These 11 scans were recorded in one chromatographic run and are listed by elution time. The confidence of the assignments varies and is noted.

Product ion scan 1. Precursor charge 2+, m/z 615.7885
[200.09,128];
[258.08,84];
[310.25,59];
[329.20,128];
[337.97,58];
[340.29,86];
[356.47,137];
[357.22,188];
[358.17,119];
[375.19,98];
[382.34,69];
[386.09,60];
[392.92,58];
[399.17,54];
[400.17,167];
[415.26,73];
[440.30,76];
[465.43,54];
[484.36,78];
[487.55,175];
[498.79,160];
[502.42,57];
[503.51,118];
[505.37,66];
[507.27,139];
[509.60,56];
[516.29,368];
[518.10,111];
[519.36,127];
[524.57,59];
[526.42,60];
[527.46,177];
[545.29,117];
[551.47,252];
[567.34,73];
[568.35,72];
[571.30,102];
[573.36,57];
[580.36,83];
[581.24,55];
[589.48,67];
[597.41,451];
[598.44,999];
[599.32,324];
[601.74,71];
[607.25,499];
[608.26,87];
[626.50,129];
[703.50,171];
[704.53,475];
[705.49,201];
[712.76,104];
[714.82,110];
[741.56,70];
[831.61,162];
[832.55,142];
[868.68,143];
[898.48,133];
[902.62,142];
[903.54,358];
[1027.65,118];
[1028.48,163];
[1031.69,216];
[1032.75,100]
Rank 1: AQQAQGGAN(deam)AEGK (confidence 80%) or something unlisted (confidence 20%)
What each peak is:
519.36  y5
704.53  y8
832.55  y9
903.54  y10
1031.69  y11
516.29  y11++
580.36  y12++
527.46  b5
898.48  b10
1027.65  b11
502.42  y5-NH3
573.36  y6-NH3
310.25  b3-H2O
382.34  b4-NH3
567.34  b6-NH3
607.25  prec-H2O++
705.49  y8 13C
1032.75  y11 13C

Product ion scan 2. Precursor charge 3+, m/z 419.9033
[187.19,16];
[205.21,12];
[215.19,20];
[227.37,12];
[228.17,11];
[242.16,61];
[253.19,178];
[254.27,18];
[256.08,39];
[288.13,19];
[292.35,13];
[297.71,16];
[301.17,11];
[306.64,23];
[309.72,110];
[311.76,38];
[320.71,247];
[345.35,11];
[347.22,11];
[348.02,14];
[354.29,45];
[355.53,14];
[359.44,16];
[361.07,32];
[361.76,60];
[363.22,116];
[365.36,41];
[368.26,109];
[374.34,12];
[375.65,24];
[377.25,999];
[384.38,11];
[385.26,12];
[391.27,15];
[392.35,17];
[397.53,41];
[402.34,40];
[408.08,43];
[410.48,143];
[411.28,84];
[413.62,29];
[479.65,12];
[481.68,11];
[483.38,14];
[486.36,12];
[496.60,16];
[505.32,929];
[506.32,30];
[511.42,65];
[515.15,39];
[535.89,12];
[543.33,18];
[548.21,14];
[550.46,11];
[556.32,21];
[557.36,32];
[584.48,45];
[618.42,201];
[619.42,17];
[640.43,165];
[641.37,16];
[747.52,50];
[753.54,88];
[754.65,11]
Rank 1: GSRPIELPNFK (confidence 99%)
What each peak is:
505.32  y4
253.19  y4++
618.42  y5
309.72  y5++
747.52  y6
557.36  y9++
511.42  b5
640.43  b6
320.71  b6++
753.54  b7
377.25  b7++
556.32  b10++
311.76  b6-H2O++
368.26  b7-H2O++
506.32  y4 13C
619.42  y5 13C
641.37  b6 13C
754.65  b7 13C

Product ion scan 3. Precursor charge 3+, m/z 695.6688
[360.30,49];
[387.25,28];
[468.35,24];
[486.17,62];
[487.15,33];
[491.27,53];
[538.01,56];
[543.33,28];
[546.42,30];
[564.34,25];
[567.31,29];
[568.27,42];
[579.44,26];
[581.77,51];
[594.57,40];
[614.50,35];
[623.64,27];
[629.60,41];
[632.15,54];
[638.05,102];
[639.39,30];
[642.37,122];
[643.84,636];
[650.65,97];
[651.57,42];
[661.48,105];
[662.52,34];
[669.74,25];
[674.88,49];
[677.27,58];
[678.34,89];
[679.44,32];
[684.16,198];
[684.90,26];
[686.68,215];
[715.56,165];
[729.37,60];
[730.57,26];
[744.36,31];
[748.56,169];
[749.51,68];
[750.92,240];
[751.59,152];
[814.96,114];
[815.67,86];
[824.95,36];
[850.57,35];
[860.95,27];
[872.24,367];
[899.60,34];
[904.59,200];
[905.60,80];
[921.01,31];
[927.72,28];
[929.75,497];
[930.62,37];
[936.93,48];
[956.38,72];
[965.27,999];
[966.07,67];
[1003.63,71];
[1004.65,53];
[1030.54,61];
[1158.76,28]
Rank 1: GVADNQAEIIAC(cam)VGNFH(cam)GR (confidence 70%) or something unlisted (confidence 30%)
What each peak is:
744.36  y6
650.65  y11++
715.56  y12++
750.92  y13++
814.96  y14++
872.24  y15++
929.75  y16++
965.27  y17++
643.84  y17+++
567.31  b6-H2O
568.27  b6-NH3

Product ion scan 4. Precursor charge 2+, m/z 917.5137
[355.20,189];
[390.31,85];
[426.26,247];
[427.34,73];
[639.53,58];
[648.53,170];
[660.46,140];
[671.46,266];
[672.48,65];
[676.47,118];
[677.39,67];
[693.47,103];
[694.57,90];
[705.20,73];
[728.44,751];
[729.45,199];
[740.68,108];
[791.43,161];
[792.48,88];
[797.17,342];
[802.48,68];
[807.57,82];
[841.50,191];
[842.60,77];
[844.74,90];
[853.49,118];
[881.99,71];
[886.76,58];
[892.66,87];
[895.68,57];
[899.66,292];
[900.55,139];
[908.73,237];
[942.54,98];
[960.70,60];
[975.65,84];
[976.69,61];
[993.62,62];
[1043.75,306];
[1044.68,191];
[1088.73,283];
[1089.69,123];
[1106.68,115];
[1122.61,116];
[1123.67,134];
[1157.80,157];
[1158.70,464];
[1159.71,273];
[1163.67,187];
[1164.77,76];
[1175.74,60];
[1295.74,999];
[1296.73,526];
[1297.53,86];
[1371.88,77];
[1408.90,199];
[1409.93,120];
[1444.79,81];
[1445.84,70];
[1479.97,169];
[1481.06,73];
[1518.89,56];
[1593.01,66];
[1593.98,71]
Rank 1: (cam)-AIIAIHDTTLGPALGGTR (confidence 65%) or something unlisted (confidence 35%)
What each peak is:
390.31  y4
671.46  y7
728.44  y8
841.50  y9
942.54  y10
1043.75  y11
1158.70  y12
1295.74  y13
1408.90  y14
705.20  y14++
1479.97  y15
740.68  y15++
1593.01  y16
797.17  y16++
853.49  y17++
355.20  b3
426.26  b4
676.47  b6
791.43  b7
892.66  b8
993.62  b9
1106.68  b10
1163.67  b11
1444.79  b14
639.53  y13-H2O++
844.74  y17-H2O++
975.65  b9-H2O
1088.73  b10-H2O
648.53  y13++ or a6
908.73  prec-H2O++
427.34  b4 13C
672.48  y7 13C
677.39  b6 13C
729.45  y8 13C
792.48  b7 13C
842.60  y9 13C
976.69  b9-H2O 13C
1044.68  y11 13C
1089.69  b10-H2O 13C
1159.71  y12 13C
1164.77  b11 13C
1296.73  y13 13C
1409.93  y14 13C
1445.84  b14 13C
1481.06  y15 13C
1593.98  y16 13C

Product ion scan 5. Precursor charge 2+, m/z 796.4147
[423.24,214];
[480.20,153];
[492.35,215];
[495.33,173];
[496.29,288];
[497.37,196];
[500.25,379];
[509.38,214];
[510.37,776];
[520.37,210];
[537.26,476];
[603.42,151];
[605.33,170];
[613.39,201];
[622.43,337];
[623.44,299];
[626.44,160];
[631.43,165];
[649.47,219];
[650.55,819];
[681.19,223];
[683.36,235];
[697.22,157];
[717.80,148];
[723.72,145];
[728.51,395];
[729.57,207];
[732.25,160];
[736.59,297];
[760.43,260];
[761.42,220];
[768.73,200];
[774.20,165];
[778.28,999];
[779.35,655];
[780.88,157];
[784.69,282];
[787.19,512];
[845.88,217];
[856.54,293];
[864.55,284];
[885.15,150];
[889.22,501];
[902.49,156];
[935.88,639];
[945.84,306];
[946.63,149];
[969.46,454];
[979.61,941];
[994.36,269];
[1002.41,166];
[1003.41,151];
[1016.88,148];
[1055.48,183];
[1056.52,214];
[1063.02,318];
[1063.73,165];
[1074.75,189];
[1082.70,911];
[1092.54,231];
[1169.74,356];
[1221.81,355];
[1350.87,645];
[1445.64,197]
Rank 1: (cam)-ALEEIDAGLLSFEK (confidence 75%) or something unlisted (confidence 25%)
What each peak is:
423.24  y3
510.37  y4
623.44  y5
736.59  y6
864.55  y8
979.61  y9
1221.81  y11
1350.87  y12
500.25  b4
613.39  b5
728.51  b6
856.54  b8
969.46  b9
1082.70  b10
1169.74  b11
492.35  y4-H2O
787.19  prec-H2O++
729.57  b6 13C

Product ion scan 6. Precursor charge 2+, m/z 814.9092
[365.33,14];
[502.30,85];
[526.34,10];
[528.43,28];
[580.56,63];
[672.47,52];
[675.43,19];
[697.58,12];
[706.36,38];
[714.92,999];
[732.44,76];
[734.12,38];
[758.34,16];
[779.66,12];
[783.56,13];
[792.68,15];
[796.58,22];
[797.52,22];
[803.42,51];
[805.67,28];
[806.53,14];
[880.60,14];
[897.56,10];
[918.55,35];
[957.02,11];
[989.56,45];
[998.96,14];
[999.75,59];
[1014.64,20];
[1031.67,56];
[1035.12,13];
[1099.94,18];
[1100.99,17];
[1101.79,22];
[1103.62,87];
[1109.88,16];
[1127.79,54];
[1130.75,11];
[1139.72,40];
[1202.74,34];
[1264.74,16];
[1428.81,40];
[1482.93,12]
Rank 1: SLPEVNWAGFYFAK (confidence 99%)
What each peak is:
365.33  y3
528.43  y4
675.43  y5
732.44  y6
803.42  y7
989.56  y8
1103.62  y9
1202.74  y10
1428.81  y12
714.92  y12++
526.34  b5
897.56  b8
1101.79  b10

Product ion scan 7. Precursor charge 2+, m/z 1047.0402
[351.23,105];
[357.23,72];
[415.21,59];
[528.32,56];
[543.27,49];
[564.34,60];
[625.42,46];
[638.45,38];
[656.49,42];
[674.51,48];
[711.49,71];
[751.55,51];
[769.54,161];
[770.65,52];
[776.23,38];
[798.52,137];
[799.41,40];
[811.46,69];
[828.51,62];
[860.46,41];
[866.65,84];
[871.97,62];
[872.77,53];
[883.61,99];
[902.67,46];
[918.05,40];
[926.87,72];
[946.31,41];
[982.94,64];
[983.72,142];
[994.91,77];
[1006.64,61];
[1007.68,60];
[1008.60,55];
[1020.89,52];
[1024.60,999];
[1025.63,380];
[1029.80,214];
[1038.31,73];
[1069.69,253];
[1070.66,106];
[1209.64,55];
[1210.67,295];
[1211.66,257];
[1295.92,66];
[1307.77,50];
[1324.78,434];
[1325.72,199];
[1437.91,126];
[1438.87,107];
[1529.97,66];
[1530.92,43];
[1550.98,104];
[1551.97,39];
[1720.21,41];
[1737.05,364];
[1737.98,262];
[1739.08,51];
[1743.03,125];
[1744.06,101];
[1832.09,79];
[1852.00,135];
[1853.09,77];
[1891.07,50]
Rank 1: KLN(deam)GELINWPESFNVFGK (confidence 95%)
What each peak is:
351.23  y3
564.34  y5
711.49  y6
798.52  y7
1024.60  y9
1210.67  y10
1324.78  y11
1437.91  y12
1550.98  y13
776.23  y13++
1737.05  y15
1852.00  y16
357.23  b3
543.27  b5
656.49  b6
769.54  b7
883.61  b8
1069.69  b9
1295.92  b11
1529.97  b13
1743.03  b15
1006.64  y9-H2O
1307.77  y11-NH3
638.45  b6-H2O
751.55  b7-H2O
866.65  b8-NH3
1038.31  prec-H2O++
770.65  b7 13C
799.41  y7 13C
1025.63  y9 13C
1070.66  b9 13C
1211.66  y10 13C
1325.72  y11 13C
1438.87  y12 13C
1530.92  b13 13C
1551.97  y13 13C
1737.98  y15 13C
1744.06  b15 13C
1853.09  y16 13C

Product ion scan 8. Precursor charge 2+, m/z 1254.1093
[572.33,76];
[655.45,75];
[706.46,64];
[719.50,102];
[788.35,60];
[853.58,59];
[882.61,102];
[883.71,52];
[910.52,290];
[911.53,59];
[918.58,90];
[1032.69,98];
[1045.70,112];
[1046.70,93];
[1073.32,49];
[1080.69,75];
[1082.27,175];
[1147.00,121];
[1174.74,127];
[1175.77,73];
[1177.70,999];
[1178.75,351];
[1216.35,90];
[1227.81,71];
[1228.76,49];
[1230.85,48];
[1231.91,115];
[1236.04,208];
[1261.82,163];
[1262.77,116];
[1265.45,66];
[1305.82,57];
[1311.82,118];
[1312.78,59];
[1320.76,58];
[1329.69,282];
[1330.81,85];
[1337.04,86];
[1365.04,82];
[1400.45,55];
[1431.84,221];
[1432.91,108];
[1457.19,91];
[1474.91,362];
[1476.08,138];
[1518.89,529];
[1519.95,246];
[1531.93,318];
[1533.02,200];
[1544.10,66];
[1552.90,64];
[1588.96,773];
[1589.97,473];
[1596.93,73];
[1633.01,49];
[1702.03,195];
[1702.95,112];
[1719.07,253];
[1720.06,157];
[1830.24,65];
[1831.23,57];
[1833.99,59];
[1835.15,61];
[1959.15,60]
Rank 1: YDGLVEQIGGPEAPGIGFAMSIER with an M+1 precursor (confidence 90%)
What each peak is:
706.46  y6
853.58  y7
910.52  y8
1080.69  y10
1177.70  y11
1474.91  y14
1531.93  y15
1588.96  y16
1702.03  y17
1959.15  y19
918.58  b8
1032.69  b10
1329.69  b13
1596.93  b16
1230.85  y12-H2O
788.35  b7-NH3
1311.82  b13-H2O
911.53  y8 13C
1178.75  y11 13C
1330.81  b13 13C
1476.08  y14 13C
1533.02  y15 13C
1589.97  y16 13C
1702.95  y17 13C

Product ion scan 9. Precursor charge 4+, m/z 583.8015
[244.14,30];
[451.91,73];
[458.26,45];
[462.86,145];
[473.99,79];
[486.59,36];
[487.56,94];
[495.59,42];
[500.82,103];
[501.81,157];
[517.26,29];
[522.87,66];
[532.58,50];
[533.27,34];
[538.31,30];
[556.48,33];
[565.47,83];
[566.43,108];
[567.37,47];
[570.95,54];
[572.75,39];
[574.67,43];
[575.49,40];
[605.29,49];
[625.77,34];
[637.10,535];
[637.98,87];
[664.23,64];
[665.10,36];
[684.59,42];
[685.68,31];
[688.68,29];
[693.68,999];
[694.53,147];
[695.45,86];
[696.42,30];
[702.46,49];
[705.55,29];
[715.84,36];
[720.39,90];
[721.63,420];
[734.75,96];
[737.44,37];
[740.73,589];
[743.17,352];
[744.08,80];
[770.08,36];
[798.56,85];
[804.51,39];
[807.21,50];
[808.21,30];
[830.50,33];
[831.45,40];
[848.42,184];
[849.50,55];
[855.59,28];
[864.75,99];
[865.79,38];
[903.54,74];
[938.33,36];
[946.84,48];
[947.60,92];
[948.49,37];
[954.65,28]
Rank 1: LGGDDFDQVIIDH(cam)LVSEFKK (confidence 60%) or something unlisted (confidence 40%)
What each peak is:
737.44  y6
637.10  y10++
693.68  y11++
462.86  y11+++
743.17  y12++
807.21  y13++
864.75  y14++
938.33  y15++
721.63  y18+++
740.73  y19+++
458.26  b5
605.29  b6
720.39  b7
848.42  b8
798.56  b14++
849.50  b8 13C

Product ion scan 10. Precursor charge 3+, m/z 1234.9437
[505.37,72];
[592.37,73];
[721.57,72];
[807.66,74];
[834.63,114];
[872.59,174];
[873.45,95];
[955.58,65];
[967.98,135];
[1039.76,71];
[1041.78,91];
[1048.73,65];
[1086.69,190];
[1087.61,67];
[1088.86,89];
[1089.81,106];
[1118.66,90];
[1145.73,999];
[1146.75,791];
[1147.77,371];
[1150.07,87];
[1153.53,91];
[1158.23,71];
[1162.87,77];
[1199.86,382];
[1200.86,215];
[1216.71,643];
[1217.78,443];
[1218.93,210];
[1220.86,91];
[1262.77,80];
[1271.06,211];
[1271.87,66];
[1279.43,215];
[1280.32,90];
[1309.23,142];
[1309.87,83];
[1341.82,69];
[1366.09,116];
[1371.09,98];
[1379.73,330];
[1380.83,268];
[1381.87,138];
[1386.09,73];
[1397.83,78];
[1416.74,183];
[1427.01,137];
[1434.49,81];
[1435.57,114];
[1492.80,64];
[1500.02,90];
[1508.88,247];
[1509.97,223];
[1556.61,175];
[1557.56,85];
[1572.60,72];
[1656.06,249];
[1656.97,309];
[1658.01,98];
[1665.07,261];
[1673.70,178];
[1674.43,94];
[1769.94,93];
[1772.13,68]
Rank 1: KESELEGVTLLGNQGTN(deam)YLFEYAPDVLESFPNK (confidence 45%) or KESELEGVTLLGN(deam)QGTNYLFEYAPDVLESFPNK (confidence 35%) or KESELEGVTLLGNQ(deam)GTNYLFEYAPDVLESFPNK (confidence 15%)
What each peak is (first sequence):
505.37  y4
592.37  y5
721.57  y6
834.63  y7
1048.73  y9
1145.73  y10
1216.71  y11
1379.73  y12
1508.88  y13
1656.06  y14
1309.23  y23++
1366.09  y24++
872.59  b8
1086.69  b10
1199.86  b11
1656.97  b16
1772.13  b17
967.98  b18++
1162.87  b21++
1386.09  b25++
1435.57  b26++
1556.61  b28++
1673.70  b30++
1158.23  y20-H2O++
955.58  b9-H2O
1769.94  b32-H2O++
873.45  b8 13C
1087.61  b10 13C
1146.75  y10 13C
1200.86  b11 13C
1217.78  y11 13C
1380.83  y12 13C
1509.97  y13 13C
1658.01  b16 13C

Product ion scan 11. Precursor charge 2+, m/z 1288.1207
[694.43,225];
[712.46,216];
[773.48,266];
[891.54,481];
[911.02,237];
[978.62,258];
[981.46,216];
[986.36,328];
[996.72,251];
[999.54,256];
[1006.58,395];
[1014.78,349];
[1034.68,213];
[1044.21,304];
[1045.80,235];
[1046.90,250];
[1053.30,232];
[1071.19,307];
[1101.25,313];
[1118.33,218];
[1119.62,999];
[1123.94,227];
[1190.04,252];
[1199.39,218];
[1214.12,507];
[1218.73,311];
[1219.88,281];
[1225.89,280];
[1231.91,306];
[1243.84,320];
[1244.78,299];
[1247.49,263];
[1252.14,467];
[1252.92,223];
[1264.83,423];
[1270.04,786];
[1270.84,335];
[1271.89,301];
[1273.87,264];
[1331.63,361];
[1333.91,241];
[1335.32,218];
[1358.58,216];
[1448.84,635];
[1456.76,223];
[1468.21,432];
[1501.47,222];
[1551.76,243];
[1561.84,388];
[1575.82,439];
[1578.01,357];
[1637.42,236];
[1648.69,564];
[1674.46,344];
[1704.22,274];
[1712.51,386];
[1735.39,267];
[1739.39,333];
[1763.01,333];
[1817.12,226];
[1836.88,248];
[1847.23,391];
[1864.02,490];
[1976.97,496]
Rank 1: EDILQLTNSLDDVLDGIEHFSAM (confidence 99%)
What each peak is:
891.54  y8
1006.58  y9
1119.62  y10
1218.73  y11
1333.91  y12
1448.84  y13
1561.84  y14
1648.69  y15
1763.01  y16
1864.02  y17
1976.97  y18
1053.30  y19++
712.46  b6
1014.78  b9
1456.76  b13
694.43  b6-H2O
996.72  b9-H2O
1219.88  y11 13C

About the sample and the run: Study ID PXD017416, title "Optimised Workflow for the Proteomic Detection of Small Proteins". The sample under study is from Bacillus subtilis subsp. subtilis str. 168. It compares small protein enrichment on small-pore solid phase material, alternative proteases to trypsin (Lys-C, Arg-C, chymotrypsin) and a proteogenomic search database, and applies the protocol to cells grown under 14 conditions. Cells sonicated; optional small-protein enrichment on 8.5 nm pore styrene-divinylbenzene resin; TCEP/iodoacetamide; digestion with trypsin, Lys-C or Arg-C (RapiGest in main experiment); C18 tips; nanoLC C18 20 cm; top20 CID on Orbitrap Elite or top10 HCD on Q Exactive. The digesting enzyme was trypsin. The data were collected using CID fragmentation. Expect fragment mass errors of up to 0.5 m/z.